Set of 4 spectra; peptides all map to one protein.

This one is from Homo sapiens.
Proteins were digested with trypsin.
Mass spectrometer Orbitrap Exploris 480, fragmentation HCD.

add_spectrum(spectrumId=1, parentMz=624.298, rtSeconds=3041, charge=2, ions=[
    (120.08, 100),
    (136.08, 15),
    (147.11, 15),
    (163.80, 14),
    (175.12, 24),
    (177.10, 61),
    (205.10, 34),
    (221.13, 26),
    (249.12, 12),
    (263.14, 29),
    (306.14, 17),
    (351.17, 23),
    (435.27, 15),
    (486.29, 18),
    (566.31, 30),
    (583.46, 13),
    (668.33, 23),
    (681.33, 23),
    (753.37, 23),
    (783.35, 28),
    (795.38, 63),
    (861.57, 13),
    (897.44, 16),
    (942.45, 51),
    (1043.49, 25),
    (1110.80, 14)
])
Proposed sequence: GFTFNDMFIR
P(correct): 0.99
Marked peaks: 120.08 imm F; 175.12 y1; 177.10 a2; 205.10 b2; 306.14 b3; 435.27 y3; 566.31 y4; 681.33 y5; 795.38 y6; 942.45 y7; 1043.49 y8

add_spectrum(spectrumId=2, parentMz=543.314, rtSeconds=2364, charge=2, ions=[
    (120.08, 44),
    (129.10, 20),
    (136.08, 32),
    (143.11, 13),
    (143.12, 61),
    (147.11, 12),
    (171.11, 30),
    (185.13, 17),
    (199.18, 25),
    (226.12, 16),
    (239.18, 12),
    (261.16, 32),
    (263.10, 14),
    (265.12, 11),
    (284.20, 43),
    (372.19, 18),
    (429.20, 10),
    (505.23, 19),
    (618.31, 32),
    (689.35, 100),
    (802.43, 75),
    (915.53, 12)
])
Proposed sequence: GLIIALDENK
P(correct): 0.99
Marked peaks: 129.10 y1-H2O; 143.12 a2; 147.11 y1; 171.11 b2; 185.13 internal IA; 261.16 y2; 284.20 b3; 372.19 y3-H2O; 429.20 internal ALDE; 505.23 y4; 618.31 y5; 689.35 y6; 802.43 y7

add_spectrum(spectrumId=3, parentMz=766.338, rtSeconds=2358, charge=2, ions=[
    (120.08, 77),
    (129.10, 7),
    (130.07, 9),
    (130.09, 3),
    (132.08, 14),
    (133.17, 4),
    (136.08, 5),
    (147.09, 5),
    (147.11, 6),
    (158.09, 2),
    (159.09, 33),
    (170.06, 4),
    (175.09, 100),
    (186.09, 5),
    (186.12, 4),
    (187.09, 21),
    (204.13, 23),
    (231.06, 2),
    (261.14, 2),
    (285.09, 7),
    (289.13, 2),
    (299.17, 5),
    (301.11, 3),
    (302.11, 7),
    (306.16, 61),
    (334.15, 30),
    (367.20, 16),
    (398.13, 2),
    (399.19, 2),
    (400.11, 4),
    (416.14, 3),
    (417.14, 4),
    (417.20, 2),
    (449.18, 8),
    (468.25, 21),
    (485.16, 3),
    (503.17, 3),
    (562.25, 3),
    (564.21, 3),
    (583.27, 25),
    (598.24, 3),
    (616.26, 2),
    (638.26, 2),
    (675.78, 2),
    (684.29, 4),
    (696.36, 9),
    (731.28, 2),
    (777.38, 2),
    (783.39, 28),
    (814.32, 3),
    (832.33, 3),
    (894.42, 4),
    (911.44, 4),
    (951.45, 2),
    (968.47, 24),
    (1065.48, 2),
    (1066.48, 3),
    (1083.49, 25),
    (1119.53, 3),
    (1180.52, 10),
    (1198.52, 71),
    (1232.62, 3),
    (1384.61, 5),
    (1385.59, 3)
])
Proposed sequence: FWDDGQSIDTYGK
P(correct): 0.99
Marked peaks: 120.08 imm F; 129.10 y1-H2O; 130.09 y1-NH3; 136.08 imm Y; 147.11 y1; 158.09 internal GQ-CO; 159.09 imm W; 186.09 internal GQ; 186.12 y2-H2O; 204.13 y2; 231.06 internal DD; 301.11 internal DGQ; 302.11 internal WD; 306.16 a2; 334.15 b2; 367.20 y3; 416.14 internal DDGQ; 417.14 internal WDD; 417.20 internal SIDT; 449.18 b3; 468.25 y4; 564.21 b4; 583.27 y5; 684.29 y12-NH3++; 696.36 y6; 731.28 b6-H2O; 783.39 y7; 894.42 y8-NH3; 911.44 y8; 968.47 y9; 1065.48 y10-H2O; 1066.48 y10-H2O isotope; 1083.49 y10; 1180.52 y11-H2O; 1198.52 y11; 1384.61 y12

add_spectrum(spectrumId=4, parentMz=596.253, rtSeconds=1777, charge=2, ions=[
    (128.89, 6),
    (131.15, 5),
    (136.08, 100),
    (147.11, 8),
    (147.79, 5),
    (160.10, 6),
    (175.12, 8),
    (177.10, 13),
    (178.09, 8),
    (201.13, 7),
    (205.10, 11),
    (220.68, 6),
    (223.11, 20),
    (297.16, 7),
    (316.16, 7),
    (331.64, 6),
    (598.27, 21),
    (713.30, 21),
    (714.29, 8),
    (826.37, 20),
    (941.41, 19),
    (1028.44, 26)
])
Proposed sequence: YSDIDYMER
P(correct): 0.99
Marked peaks: 136.08 imm Y; 175.12 y1; 223.11 a2; 598.27 y4; 713.30 y5; 826.37 y6; 941.41 y7; 1028.44 y8

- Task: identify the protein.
  Maltase-glucoamylase (MGAM, O43451).